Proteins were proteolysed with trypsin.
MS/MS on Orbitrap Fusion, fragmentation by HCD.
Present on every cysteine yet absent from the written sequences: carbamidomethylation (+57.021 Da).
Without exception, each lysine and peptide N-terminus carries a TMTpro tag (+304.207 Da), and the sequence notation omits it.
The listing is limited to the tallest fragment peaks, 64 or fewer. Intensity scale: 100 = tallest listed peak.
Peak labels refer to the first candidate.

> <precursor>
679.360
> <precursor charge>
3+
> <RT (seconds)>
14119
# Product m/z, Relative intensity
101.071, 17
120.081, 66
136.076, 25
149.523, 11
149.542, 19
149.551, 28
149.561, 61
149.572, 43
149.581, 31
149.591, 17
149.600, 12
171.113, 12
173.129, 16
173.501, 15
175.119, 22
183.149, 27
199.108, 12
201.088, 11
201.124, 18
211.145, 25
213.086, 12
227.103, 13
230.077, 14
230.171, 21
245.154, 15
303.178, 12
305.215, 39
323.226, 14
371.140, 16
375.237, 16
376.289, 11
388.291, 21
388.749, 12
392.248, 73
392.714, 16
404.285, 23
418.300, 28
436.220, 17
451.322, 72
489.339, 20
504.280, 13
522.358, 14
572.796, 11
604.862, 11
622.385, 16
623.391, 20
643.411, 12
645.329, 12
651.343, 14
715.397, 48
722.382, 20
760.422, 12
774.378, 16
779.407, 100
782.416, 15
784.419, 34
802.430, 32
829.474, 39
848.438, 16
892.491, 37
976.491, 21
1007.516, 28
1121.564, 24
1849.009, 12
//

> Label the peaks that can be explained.
y1 = 175.119, y3 = 375.237, y4 = 504.280, y5 = 651.343, y6 = 722.382, y7 = 779.407, y8 = 892.491, y9 = 1007.516, y10 = 1121.564, b1 = 392.248, b4 = 715.397, b5 = 802.430, b5-H2O = 784.419, imm(F) = 120.081, whole tag = 305.215

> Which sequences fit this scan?
SPPESLNDLGAFESLR [0.99]

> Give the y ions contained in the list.
y1, y3, y4, y5, y6, y7, y8, y9 and y10.

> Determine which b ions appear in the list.
b1, b4 and b5.